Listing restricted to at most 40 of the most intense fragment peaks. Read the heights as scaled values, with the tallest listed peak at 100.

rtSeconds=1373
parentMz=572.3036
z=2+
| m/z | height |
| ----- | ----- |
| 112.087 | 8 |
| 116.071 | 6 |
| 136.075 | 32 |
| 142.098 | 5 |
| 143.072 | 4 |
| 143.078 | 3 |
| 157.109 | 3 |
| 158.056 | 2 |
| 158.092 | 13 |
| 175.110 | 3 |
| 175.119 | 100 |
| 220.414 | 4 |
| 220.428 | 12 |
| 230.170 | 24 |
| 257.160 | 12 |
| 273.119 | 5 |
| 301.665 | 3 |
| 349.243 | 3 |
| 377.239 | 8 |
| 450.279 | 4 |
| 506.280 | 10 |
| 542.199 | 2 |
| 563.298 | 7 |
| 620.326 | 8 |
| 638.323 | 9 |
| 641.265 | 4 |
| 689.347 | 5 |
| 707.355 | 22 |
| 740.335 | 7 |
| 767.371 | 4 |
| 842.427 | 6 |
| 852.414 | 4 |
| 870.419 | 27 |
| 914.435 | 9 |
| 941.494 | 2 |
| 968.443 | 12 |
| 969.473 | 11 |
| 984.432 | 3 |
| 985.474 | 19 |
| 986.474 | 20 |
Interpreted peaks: {"y1": 175.12, "immonium Y": 136.08, "b5": 870.42, "intact tag": 230.17, "b4": 707.36, "y1-NH3": 158.09, "y2-NH3": 257.16, "b2": 506.28, "y5": 638.32, "b3": 620.33, "immonium R-NH3": 112.09, "b1": 377.24, "precursor-H2O 2+": 563.30, "a5": 842.43, "b4-H2O": 689.35, "y6": 767.37, "b5-H2O": 852.41, "a1": 349.24, "y1-H2O": 157.11}
Rank 1: (tmt)-FENSYVR (prob. 99%)
Mods: a TMT 6/10/11-plex tag on the N-terminus | Formula: C49[13C]4H79N12[15N]O15 | Mass error: +0.3 ppm | Bonds covered: 6 of 6 | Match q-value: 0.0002 | Protein: Phosphoribosylamine--glycine ligase (purD, A0ABX6NHR4) | Protein positions: 407-413 | Precursor neutral mass: 1142.593 Da | Residues whose order the peaks leave open: none

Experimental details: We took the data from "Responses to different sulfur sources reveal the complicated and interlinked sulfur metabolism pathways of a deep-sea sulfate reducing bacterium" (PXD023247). This one is from Oceanidesulfovibrio marinus. Protein digestion was performed with trypsin. MS2 spectra: HCD, acquired on Q Exactive Plus.